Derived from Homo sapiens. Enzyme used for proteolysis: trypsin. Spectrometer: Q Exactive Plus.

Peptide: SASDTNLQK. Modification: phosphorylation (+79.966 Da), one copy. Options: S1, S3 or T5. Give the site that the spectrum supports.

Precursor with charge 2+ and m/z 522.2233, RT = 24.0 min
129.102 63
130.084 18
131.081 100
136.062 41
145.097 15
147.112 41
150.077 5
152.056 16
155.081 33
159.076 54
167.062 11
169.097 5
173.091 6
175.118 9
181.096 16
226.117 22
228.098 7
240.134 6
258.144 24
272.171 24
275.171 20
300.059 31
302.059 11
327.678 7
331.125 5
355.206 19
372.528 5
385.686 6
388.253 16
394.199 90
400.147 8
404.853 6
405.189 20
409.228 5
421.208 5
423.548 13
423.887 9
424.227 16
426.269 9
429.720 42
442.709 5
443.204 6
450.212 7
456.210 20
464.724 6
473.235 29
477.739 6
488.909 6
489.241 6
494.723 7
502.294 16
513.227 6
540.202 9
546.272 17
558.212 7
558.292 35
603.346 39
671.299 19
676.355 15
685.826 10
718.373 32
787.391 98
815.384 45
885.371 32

The site turns out to be S3: SAS(ph)DTNLQK. The ion evidence from b2 at 159.076 and y7 at 885.371 matches a modified S3 and not a modification on S1. With the modification on S3 there is a fit to y5 at 603.346 and y6 at 718.373; with it on T5 there is not.

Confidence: 0.99
Peak identities: y1 +K at 147.11; y2 +Q at 275.17; y3 +L at 388.25; y4 +N at 502.29; y5 +T at 603.35; y6 +D at 718.37; y7 +S(ph) at 885.37; b2 +SA at 159.08; y1-H2O at 129.10; y1-NH3 at 130.08; y2-NH3 at 258.14; y7-H3PO4 at 787.39; y7-H3PO4++ at 394.20; y8-H3PO4++ at 429.72; b3-H3PO4 at 228.10; b6-H3PO4 at 558.21; b7-H3PO4 at 671.30; a2 at 131.08; prec-H3PO4++ at 473.24; internal DTN at 331.13